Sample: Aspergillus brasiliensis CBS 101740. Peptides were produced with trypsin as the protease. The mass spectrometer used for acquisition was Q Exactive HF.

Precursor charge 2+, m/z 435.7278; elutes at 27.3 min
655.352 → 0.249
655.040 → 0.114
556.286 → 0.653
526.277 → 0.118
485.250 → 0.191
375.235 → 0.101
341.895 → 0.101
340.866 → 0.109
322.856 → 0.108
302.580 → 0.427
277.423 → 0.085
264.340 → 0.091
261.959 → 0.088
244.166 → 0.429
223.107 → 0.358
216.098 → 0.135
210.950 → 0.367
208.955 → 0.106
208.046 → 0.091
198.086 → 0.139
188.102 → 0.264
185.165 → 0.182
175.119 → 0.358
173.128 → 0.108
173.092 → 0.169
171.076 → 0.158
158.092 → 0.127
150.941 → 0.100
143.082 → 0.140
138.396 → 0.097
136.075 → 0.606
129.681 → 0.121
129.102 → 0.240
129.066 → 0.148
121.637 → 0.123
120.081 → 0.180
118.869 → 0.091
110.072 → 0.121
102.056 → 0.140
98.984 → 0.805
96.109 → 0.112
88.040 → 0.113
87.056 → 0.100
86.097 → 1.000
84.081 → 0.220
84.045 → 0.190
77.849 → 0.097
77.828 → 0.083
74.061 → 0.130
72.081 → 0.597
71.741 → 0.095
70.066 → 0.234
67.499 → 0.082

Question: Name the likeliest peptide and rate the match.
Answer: {"NTVAYFR": "95%"}

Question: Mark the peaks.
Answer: [(556.286, "y4"), (136.075, "imm. Y"), (72.081, "imm. V"), (175.119, "y1"), (188.102, "a2"), (655.352, "y5"), (485.250, "y3"), (120.081, "imm. F"), (198.086, "b2-H2O"), (216.098, "b2"), (74.061, "imm. T"), (158.092, "y1-NH3"), (87.056, "a1")]